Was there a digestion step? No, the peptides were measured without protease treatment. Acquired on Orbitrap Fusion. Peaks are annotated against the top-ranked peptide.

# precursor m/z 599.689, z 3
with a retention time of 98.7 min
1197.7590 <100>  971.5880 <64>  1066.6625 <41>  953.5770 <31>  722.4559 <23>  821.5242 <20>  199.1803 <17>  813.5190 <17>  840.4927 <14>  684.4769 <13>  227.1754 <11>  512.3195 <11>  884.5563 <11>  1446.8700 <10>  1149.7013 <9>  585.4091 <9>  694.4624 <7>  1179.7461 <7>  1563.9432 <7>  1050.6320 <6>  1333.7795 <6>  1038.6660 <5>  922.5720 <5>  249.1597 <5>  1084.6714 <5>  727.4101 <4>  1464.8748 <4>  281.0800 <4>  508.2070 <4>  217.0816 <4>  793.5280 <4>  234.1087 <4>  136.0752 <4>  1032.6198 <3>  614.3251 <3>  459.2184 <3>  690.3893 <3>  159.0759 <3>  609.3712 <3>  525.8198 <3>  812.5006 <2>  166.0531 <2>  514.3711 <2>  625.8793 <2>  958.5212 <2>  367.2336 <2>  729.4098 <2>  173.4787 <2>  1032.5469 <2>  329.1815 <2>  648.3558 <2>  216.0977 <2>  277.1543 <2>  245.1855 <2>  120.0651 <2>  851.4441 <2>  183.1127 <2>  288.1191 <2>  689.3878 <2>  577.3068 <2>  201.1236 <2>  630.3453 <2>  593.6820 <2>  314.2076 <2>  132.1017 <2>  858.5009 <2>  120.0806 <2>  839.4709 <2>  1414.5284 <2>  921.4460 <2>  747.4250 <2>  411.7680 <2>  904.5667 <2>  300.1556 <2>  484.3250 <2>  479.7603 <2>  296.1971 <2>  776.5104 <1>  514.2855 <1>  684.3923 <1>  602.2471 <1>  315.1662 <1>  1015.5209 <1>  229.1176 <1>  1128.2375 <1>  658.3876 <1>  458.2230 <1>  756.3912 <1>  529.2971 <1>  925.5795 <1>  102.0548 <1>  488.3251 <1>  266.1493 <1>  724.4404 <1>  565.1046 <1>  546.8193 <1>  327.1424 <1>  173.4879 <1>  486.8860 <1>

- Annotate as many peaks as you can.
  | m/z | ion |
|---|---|
| 120.0651 | y_1+ +T |
| 234.1087 | y_2+ +N |
| 648.3558 | y_6+ |
| 747.4250 | y_7+ +V |
| 512.3195 | b_4+ |
| 609.3712 | b_5+ +P |
| 722.4559 | b_6+ +L |
| 821.5242 | b_7+ +V |
| 922.5720 | b_8+ +T |
| 1050.6320 | b_9+ +Q |
| 525.8198 | b_9++ |
| 1149.7013 | b_10+ +V |
| 625.8793 | b_11++ +T |
| 1464.8748 | b_13+ +TL |
| 1563.9432 | b_14+ +V |
| 102.0548 | y_1-H2O+ |
| 216.0977 | y_2-H2O+ |
| 217.0816 | y_2-NH3+ |
| 315.1662 | y_3-H2O+ |
| 529.2971 | y_5-H2O+ |
| 630.3453 | y_6-H2O+ |
| 729.4098 | y_7-H2O+ |
| 958.5212 | y_9-H2O+ |
| 904.5667 | b_8-H2O+ |
| 1032.6198 | b_9-H2O+ |
| 1333.7795 | b_12-H2O+ |
| 1446.8700 | b_13-H2O+ |
| 484.3250 | a_4+ |
| 694.4624 | a_6+ |
| 793.5280 | a_7+ |
| 593.6820 | prec-H2O+++ |
| 329.1815 | int VTQ |

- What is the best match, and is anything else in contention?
  #1 RLLEPLVTQVTTLVNT | 0.99
Probably co-isolated: LLSAEVARLLL, 2+, precursor 599.38. Ions: y_1+ 132.1017, b_2+ 227.1754, y_2+ 245.1855, b_3+ 314.2076, b_5+ 514.2855, y_4+ 514.3711, y_5+ 585.4091, b_7+ 684.3923, y_6+ 684.4769, y_7+ 813.5190, b_8+ 840.4927, y_8+ 884.5563, b_9+ 953.5770, y_9+ 971.5880, b_10+ 1066.6625, y_10+ 1084.6714